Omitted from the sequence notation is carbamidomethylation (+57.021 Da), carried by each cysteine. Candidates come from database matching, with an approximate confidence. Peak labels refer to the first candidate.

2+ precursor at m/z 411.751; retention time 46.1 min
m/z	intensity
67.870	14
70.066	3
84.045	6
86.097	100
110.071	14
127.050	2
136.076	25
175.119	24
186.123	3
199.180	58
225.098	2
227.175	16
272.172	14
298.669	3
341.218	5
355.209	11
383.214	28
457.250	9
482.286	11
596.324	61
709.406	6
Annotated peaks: y1 175.12 | y3 383.21 | y4 482.29 | y5 596.32 | y5^2 298.67 | y6 709.41 | y6^2 355.21 | b2 227.18 | b3 341.22 | a2 199.18 | Imm-L/I 86.10 | Imm-H 110.07
Peptide call: LLNVAHR
Chance of being right: 0.99
Mods: none | Chemical formula: C36H63N13O9 | Explained intensity: 81% | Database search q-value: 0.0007 | Protein: Glutamyl-tRNA(Gln) amidotransferase subunit A (gatA, Q88PB9) | Location: 462-468 | Neutral mass: 821.487 Da

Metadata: The origin of the sample is Pseudomonas putida KT2440. Conditions of this sample: strain: PaW85 (KT2440 isogenic); material: whole cells; genotype: wild type; medium: M9 glucose + casamino acids; time: mid-log phase. The protein sample was treated with trypsin for digestion. Instrument | LTQ Orbitrap XL.